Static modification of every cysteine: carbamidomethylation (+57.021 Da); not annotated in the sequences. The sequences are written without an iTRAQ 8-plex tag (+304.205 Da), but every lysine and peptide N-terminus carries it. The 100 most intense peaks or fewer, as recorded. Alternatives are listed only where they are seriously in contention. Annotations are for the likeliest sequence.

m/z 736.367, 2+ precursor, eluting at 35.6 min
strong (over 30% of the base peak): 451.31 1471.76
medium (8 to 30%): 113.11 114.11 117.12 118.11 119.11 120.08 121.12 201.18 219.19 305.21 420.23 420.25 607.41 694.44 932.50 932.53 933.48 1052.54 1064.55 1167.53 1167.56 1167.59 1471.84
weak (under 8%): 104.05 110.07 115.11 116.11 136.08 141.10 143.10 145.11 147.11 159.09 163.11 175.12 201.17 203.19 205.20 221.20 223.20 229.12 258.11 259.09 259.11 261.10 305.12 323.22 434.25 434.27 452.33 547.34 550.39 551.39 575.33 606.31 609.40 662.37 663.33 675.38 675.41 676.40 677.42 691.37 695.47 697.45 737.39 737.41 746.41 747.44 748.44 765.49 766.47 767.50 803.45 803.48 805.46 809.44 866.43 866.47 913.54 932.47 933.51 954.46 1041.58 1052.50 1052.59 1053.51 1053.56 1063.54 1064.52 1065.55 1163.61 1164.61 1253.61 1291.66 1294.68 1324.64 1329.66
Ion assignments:
175.12: y1 +R
575.33: y5
662.37: y6 +S
809.44: y7 +F
866.47: y8 +G
1052.54: y9 +W
420.23: b1 +D
606.31: b2 +W
663.33: b3 +G
954.46: b6 +FSG
1053.51: b7 +V
1471.76: prec
104.05: immonium M
159.09: immonium W
305.21: cleaved tag
113.11: reporter ion
114.11: reporter ion
115.11: reporter ion
116.11: reporter ion
117.12: reporter ion
118.11: reporter ion
119.11: reporter ion
Peptide candidates:
  DWGFSGVMLR (confidence 90%)
PTMs: only the fixed ones | Calculated mass: 1470.7596 Da | Matched intensity: 36% | Bonds covered: 8 of 9 | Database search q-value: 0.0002 | Protein match: NADH dehydrogenase [ubiquinone] iron-sulfur protein 2 (nad7, A0A8F2YV05) | Species: Arachis hypogaea | Precursor neutral mass: 1470.719 Da | Residues the ladder does not order: M8-L9

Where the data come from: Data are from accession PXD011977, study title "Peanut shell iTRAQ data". Sample: Arachis hypogaea. Sample conditions: run type: fraction series; material: shell; extract: high-pH reversed-phase peptide fraction; itraq channels: mixed treatment conditions. Cleavage enzyme: trypsin. Mass spectrometer used: TripleTOF 5600.